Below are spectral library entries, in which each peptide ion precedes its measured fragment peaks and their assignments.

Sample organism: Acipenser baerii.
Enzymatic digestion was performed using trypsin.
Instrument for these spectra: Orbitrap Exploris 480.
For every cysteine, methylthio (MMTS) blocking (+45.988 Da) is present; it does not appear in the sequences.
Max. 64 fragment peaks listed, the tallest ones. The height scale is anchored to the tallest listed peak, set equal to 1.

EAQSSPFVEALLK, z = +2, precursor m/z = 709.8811
[101.071, 0.298] [Q immonium]
[120.080, 0.021] [F immonium]
[127.086, 0.043]
[129.078, 0.094]
[136.076, 0.010]
[147.104, 0.076]
[155.081, 0.071]
[157.071, 0.018]
[159.091, 0.037]
[171.076, 0.024]
[173.092, 0.082] [a2]
[181.060, 0.016]
[183.086, 0.168]
[188.103, 0.012]
[200.102, 0.114] [int(AQ)]
[211.144, 0.015]
[217.120, 0.051]
[224.103, 0.014]
[242.160, 0.024]
[245.126, 0.043] [int(PF)]
[260.197, 0.047] [y2]
[283.133, 0.038]
[306.159, 0.012]
[311.135, 0.309] [b3-H2O]
[329.145, 0.081] [b3]
[344.197, 0.040] [int(PFV)]
[349.228, 0.031]
[371.155, 0.022]
[373.280, 0.032] [y3]
[380.156, 0.076]
[398.168, 0.053] [b4-H2O]
[432.156, 0.018]
[444.316, 0.092] [y4]
[449.176, 0.038]
[467.186, 0.054]
[473.240, 0.048] [int(PFVE)]
[485.197, 0.033] [b5-H2O]
[544.276, 0.102] [int(PFVEA)]
[573.362, 0.120] [y5]
[577.276, 0.034]
[657.360, 0.145] [int(PFVEAL)]
[672.429, 0.095] [y6]
[690.360, 0.042]
[700.337, 0.023]
[718.343, 0.025]
[726.382, 0.013]
[742.447, 0.019]
[744.393, 0.036]
[770.446, 0.059]
[795.398, 0.015]
[803.440, 0.020]
[813.411, 0.017]
[819.499, 0.076] [y7]
[857.476, 0.018]
[900.498, 0.188]
[916.550, 1.000] [y8]
[1003.583, 0.233] [y9]
[1054.588, 0.042]
[1054.592, 0.017]
[1072.595, 0.030] [y10-H2O]
[1090.614, 0.393] [y10]
[1200.663, 0.130] [y11-H2O]
[1201.649, 0.045] [y11-NH3]
Confidence in the match: 99%

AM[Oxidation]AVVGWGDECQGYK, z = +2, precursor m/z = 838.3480
[102.051, 0.035]
[110.071, 0.122]
[115.087, 0.039]
[120.081, 0.066]
[127.086, 0.148]
[129.092, 0.251]
[131.069, 0.043]
[136.076, 0.083] [Y immonium]
[138.055, 0.418]
[143.118, 0.160]
[147.108, 0.214]
[149.080, 0.031]
[155.082, 0.076] [b2-CH4SO]
[157.097, 0.051] [int(VG)]
[159.092, 0.111] [W immonium]
[171.124, 0.160]
[175.106, 0.393]
[178.049, 0.031]
[199.181, 0.122]
[203.089, 0.334]
[205.100, 0.043]
[217.109, 0.032]
[219.080, 0.636] [b2]
[227.174, 0.159]
[233.095, 0.053]
[240.099, 0.038]
[242.150, 0.040]
[244.150, 0.114]
[267.117, 0.042]
[270.182, 0.077] [int(AVV)]
[274.125, 0.453]
[288.201, 0.060]
[290.117, 0.917] [b3]
[297.193, 0.054]
[302.128, 0.067]
[304.134, 0.101]
[318.147, 0.128] [int(M[Oxidation]AV)]
[345.191, 0.120]
[361.191, 0.340] [a4]
[367.198, 0.129] [y3]
[373.191, 0.132]
[389.186, 0.377] [b4]
[403.226, 0.094]
[424.255, 0.064] [b5-CH4SO]
[495.259, 0.100] [y4]
[644.253, 0.234] [y5]
[671.372, 0.298]
[773.303, 0.190] [y6]
[778.358, 0.070]
[790.380, 0.234]
[794.410, 0.281]
[945.343, 0.551] [y8]
[959.337, 0.067]
[1122.495, 0.090]
[1131.437, 0.343] [y9]
[1171.443, 0.065]
[1188.444, 1.000] [y10]
[1203.444, 0.147]
[1287.512, 0.745] [y11]
[1386.599, 0.135]
[1457.627, 0.141] [y13]
Confidence in the match: 99%

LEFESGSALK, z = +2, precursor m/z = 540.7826
[104.052, 0.039]
[110.071, 0.121]
[115.087, 0.092]
[120.080, 0.424] [F immonium]
[129.096, 0.409]
[130.082, 0.099]
[136.076, 0.087]
[143.082, 0.086]
[147.113, 0.175] [y1]
[149.043, 0.026]
[151.042, 0.030]
[155.081, 0.031]
[171.113, 0.032]
[173.115, 0.088]
[175.119, 0.083]
[183.149, 0.035]
[187.144, 0.187]
[197.128, 0.039]
[201.106, 0.128]
[203.105, 0.178]
[211.144, 0.036]
[213.161, 0.030]
[215.139, 0.757] [a2]
[223.155, 0.131]
[231.114, 0.067]
[243.133, 0.451] [b2]
[249.124, 0.173] [int(EF-CO)]
[251.150, 0.127]
[258.109, 0.032]
[260.198, 0.077] [y2]
[277.119, 0.069] [int(EF)]
[283.049, 0.081]
[285.088, 0.069]
[294.181, 0.038]
[303.129, 0.050] [int(SGSA)]
[317.658, 0.032]
[319.112, 0.028]
[327.132, 0.042]
[331.212, 0.081]
[364.153, 0.032] [int(FES)]
[371.196, 0.034]
[390.260, 0.041]
[396.147, 0.034]
[414.163, 0.043]
[425.398, 0.031]
[475.287, 0.132] [y5]
[504.322, 0.101]
[533.302, 0.057]
[562.320, 0.502] [y6]
[573.337, 0.051]
[579.235, 0.051]
[642.461, 0.059]
[654.340, 0.080]
[673.356, 0.081] [y7-H2O]
[691.363, 0.345] [y7]
[830.442, 0.091]
[838.433, 1.000] [y8]
[866.555, 0.056]
[896.553, 0.260]
[949.464, 0.108] [y9-H2O]
[967.480, 0.284] [y9]
[1234.691, 0.077]
[1445.814, 0.065]
Confidence in the match: 99%

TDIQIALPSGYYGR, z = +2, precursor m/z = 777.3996
[101.078, 0.068]
[120.080, 0.045]
[129.096, 0.061]
[131.121, 0.016]
[136.076, 0.022] [Y immonium]
[147.113, 0.028]
[159.091, 0.026]
[171.098, 0.040]
[175.128, 0.064]
[185.112, 0.029]
[189.087, 0.022] [a2]
[197.128, 0.022]
[201.123, 0.029]
[211.145, 0.017] [int(LP)]
[214.154, 0.052] [int(IQ-CO)]
[217.082, 0.118] [b2]
[219.135, 0.053]
[242.148, 0.209] [int(IQ)]
[276.169, 0.025]
[284.147, 0.033]
[302.174, 0.019] [a3]
[330.166, 0.107] [b3]
[347.192, 0.042]
[357.175, 0.034] [int(DIQ)]
[401.203, 0.043]
[458.225, 0.178] [b4]
[511.249, 0.024]
[624.335, 0.045] [b6-H2O]
[702.319, 0.040] [y6]
[782.351, 0.064] [y7-NH3]
[799.372, 1.000] [y7]
[912.459, 0.365] [y8]
[983.495, 0.811] [y9]
[1096.577, 0.380] [y10]
[1107.636, 0.041]
[1224.635, 0.105] [y11]
Confidence in the match: 99%

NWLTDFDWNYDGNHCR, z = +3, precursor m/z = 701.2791
[110.071, 0.130] [H immonium]
[120.080, 0.365] [F immonium]
[130.067, 0.498]
[132.080, 0.078]
[136.075, 0.225] [Y immonium]
[142.071, 0.216]
[147.109, 0.116]
[151.062, 0.134]
[157.097, 0.100]
[159.091, 0.840] [W immonium]
[169.099, 0.193]
[171.079, 0.042]
[175.119, 0.115] [y1]
[189.086, 0.070]
[199.180, 0.086]
[214.056, 0.288]
[217.090, 0.251]
[227.175, 0.051]
[235.108, 0.126] [int(DF-CO)]
[239.081, 0.072]
[249.095, 0.488]
[256.104, 0.194]
[260.198, 0.042]
[263.102, 0.138] [int(DF)]
[268.165, 0.048]
[273.135, 1.000] [a2]
[284.102, 0.230] [b2-NH3]
[298.178, 0.053]
[301.129, 0.437] [b2]
[310.155, 0.083]
[312.156, 0.110] [int(LTD-H2O)]
[320.127, 0.415]
[324.115, 0.142] [y2]
[330.166, 0.074] [int(LTD)]
[366.150, 0.043]
[378.131, 0.082] [int(DFD)]
[404.251, 0.101]
[414.215, 0.155] [b3]
[426.231, 0.043]
[441.131, 0.079]
[461.172, 0.234] [y3]
[469.119, 0.042]
[474.158, 0.060]
[479.178, 0.142] [int(TDFD)]
[517.333, 0.073]
[547.426, 0.071]
[553.255, 0.099]
[559.315, 0.220]
[575.218, 0.073] [y4]
[632.236, 0.736] [y5]
[721.433, 0.198]
[747.263, 0.733] [y6]
[910.327, 0.571] [y7]
[931.559, 0.789]
[1007.350, 0.157] [y8-NH3]
[1024.367, 0.621] [y8]
[1035.338, 0.073]
[1080.557, 0.200]
[1151.597, 0.388]
[1193.417, 0.133]
[1193.428, 0.089] [y9-NH3]
[1210.439, 0.368] [y9]
[1325.485, 0.158] [y10]
[1908.741, 0.081]
Confidence in the match: 99%